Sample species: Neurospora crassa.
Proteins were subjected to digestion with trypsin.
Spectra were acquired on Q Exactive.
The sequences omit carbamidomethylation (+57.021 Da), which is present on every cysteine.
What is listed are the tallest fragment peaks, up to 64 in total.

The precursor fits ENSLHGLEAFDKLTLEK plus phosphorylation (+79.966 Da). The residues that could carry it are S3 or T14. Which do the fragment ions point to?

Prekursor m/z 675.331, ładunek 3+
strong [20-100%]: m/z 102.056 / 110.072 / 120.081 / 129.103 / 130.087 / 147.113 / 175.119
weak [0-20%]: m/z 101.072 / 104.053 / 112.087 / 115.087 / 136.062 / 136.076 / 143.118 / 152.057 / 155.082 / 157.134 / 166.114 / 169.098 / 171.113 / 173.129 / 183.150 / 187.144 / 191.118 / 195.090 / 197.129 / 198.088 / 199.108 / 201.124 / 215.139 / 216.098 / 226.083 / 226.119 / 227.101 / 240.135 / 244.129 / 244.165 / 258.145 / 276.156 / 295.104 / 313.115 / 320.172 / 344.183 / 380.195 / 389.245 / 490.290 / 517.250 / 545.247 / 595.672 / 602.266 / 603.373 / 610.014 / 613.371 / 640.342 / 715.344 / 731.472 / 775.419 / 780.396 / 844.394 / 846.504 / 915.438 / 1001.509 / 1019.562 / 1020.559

The site that agrees with y4 at 490.290, y5 at 603.373 and y7 at 846.504 is S3 and not T14. ENS[Phospho]LHGLEAFDKLTLEK, with S3 as the site.

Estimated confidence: 99%
Fragment annotation:
102.06 a1
110.07 immonium H
120.08 immonium F
129.10 y1-H2O
130.09 y1-NH3
143.12 GL-CO internal
147.11 y1
171.11 GL internal
187.14 LT-CO internal
195.09 HG internal
197.13 LT-H2O internal
215.14 LT internal
216.10 a2
226.08 b2-H2O
244.13 DK internal
258.15 y2-H2O
276.16 y2
313.12 b3-H3PO4
344.18 TLE internal
389.25 y3
490.29 y4
603.37 y5
731.47 y6
846.50 y7